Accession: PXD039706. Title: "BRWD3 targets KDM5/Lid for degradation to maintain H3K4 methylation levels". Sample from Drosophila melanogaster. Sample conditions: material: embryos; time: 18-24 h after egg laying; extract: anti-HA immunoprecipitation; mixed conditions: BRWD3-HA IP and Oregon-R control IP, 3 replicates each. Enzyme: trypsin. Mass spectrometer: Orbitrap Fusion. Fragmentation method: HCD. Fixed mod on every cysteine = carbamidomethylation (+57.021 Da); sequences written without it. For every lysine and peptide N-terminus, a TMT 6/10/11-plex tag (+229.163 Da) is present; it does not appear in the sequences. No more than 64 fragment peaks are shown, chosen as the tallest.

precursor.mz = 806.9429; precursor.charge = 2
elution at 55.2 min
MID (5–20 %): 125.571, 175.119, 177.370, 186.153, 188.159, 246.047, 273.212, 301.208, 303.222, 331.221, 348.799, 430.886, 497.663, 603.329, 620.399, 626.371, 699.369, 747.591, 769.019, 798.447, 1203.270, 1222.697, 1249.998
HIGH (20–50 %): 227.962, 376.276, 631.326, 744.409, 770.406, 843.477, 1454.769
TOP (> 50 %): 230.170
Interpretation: TNGELVACYK
Confidence in the match: confident
Modified residues: only the fixed ones
Theoretical neutral mass: 1611.8696 Da
Mass error: +1.0 ppm
Share of listed intensity explained: 51%
Bond coverage: 6 of 9
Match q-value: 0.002
Taxon: Drosophila melanogaster
Neutral mass: 1611.871 Da
Ions assigned: y1 (376.276), y3 (699.369), y4 (770.406), b1 (331.221), b4 (631.326), b5 (744.409), b6 (843.477), a1 (303.222), a4 (603.329), tag ion (230.170)